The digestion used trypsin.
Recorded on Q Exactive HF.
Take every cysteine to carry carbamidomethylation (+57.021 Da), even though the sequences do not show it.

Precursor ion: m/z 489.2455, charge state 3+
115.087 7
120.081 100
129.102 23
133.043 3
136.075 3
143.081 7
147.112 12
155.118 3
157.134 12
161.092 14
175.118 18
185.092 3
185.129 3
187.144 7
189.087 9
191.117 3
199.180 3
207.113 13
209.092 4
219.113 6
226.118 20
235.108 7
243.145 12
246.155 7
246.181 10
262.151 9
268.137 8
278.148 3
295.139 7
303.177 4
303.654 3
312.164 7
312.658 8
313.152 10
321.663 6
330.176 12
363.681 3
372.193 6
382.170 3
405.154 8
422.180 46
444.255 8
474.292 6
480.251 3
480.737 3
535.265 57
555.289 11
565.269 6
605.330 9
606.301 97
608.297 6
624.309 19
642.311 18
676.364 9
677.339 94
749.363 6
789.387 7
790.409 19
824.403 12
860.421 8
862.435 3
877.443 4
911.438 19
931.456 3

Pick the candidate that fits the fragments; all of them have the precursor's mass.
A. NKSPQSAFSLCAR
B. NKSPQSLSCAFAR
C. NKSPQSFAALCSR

Answer: C, NKSPQSFAALCSR.

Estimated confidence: firm
Fragment matches:
175.118 y1
262.151 y2
422.180 y3
535.265 y4
268.137 y4++
606.301 y5
303.654 y5++
677.339 y6
824.403 y7
911.438 y8
243.145 b2
330.176 b3
555.289 b5
278.148 b5++
321.663 b6++
789.387 b7
860.421 b8
931.456 b9
405.154 y3-NH3
295.139 y5-NH3++
226.118 b2-NH3
312.164 b3-H2O
313.152 b3-NH3
624.309 b6-H2O
312.658 b6-H2O++
115.087 int(AA-CO)
143.081 int(AA)
157.134 int(AL-CO)
185.092 int(SP)
185.129 int(AL)
191.117 int(FA-CO)
207.113 int(SF-CO)
219.113 int(FA)
235.108 int(SF)
120.081 imm. F
133.043 imm. C(cam)
Likely interfering peptide: TSNAMLDVK, charge 2, m/z 489.75; its peaks: y1 147.112, b2 189.087, y2 246.181, y4 474.292, y5 605.330, y6 676.364, y7 790.409, y8 877.443